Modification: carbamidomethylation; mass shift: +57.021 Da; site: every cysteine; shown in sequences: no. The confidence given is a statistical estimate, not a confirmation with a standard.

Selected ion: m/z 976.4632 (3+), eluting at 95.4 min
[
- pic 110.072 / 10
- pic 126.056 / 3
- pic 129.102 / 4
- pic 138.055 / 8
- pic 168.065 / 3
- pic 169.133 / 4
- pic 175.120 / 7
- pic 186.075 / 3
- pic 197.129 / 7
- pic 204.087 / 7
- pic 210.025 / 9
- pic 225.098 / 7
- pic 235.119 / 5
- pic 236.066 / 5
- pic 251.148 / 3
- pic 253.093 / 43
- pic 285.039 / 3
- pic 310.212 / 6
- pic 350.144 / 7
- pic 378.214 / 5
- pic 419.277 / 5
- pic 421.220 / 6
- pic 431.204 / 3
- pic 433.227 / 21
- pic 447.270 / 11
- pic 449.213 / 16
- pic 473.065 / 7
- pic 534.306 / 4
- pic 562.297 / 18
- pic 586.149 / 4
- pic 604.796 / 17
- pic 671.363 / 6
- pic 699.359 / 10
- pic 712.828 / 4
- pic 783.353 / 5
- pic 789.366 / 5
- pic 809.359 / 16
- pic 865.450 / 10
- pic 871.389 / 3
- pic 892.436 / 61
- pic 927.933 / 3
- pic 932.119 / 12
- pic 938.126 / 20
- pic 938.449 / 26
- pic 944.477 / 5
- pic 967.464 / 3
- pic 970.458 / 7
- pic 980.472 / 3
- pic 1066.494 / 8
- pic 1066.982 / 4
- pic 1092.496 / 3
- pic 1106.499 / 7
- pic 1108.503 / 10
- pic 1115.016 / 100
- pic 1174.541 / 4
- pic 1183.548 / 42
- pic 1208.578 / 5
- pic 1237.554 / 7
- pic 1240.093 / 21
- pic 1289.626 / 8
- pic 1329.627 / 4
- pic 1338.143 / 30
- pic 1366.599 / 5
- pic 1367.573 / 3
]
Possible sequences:
* DHPVIHPNYLSTETDVEDFRQCVR: secure, 99%
Mods: only the fixed ones
Elemental formula: C126H191N37O42S
Calculated monoisotopic mass: 2926.3668 Da
Intensity explained: 77%
Backbone bonds with an ion: 15 of 23
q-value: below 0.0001
Neutral mass: 2926.368 Da
Stretches of unproven order: N8-Y9, S11-E13, T14-D15, V16-E17, F19-R20, Q21-V23
Ion assignments:
110.072,Imm-H
169.133,internal PV-CO
175.120,y1+
197.129,internal PV
225.098,a2+
235.119,internal HP
251.148,internal IH
253.093,b2+
310.212,internal PVI
350.144,b3+
421.220,a4+
431.204,b4-H2O+
433.227,y6++
447.270,internal HPVI
449.213,b4+
534.306,a5+
562.297,b5+
604.796,y9++
671.363,a6+
699.359,b6+
712.828,y11++
865.450,y6+
871.389,y14++
892.436,b8-H2O+
927.933,y15++
938.126,y23+++
970.458,prec-H2O+++
980.472,y7+
1066.494,y17++
1092.496,y8-NH3+
1106.499,y18-NH3++
1115.016,y18++
1174.541,b20-H2O++
1183.548,b20++
1208.578,y9+
1240.093,y20++
1289.626,y21++
1329.627,y22-NH3++
1338.143,y22++

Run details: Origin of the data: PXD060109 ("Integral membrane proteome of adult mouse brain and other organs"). Taxonomy: Mus musculus. The sample: genotype: wild type; material: kidney; extract: integral membrane fraction (carbonate-extracted); time: adult. Proteins were cut into peptides with trypsin.